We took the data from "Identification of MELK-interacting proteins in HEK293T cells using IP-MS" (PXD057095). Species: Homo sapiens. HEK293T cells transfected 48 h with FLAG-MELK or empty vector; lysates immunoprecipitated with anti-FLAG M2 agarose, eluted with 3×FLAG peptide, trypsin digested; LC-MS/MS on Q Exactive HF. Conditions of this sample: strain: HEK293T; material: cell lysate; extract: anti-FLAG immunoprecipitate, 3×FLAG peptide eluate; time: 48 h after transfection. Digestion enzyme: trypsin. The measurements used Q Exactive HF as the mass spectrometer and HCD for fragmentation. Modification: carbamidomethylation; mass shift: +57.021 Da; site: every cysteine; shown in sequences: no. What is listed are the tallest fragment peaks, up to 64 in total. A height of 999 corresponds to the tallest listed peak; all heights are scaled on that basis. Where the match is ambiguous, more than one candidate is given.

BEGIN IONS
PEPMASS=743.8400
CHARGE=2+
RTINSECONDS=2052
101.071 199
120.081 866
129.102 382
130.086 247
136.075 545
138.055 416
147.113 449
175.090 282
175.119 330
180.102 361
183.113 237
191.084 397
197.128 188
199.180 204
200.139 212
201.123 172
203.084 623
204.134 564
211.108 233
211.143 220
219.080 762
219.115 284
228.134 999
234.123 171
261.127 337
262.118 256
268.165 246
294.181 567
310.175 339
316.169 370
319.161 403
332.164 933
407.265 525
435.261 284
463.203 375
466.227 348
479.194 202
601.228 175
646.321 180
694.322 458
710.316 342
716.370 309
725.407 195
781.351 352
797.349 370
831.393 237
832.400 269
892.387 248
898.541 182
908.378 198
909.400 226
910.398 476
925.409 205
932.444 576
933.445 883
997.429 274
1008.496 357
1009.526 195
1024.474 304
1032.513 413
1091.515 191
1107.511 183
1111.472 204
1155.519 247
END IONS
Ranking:
* M(+15.99)AIMVQSPM(+15.99)FDGK (fair)
* M(+15.99)AIM(+15.99)VQSPMFDGK (speculative)
Same sequence; the site is what is uncertain.
Source protein: Poly [ADP-ribose] polymerase 1 (PARP1, P09874)
Residues: 35-47
Species: Homo sapiens
Fragment ions, assuming the first:
mz,ion
101.071,immonium Q
120.081,immonium F
129.102,y1-H2O
130.086,y1-NH3
147.113,y1
191.084,a2
204.134,y2
219.080,b2
268.165,b3-CH4SO
316.169,int AIM
319.161,y3
332.164,b3
463.203,b4
466.227,y4
479.194,int SPM(+15.99)F
646.321,y6-CH4SO
710.316,y6
797.349,y7
908.378,y8-NH3
925.409,y8
1024.474,y9
1091.515,y10-CH4SO
1155.519,y10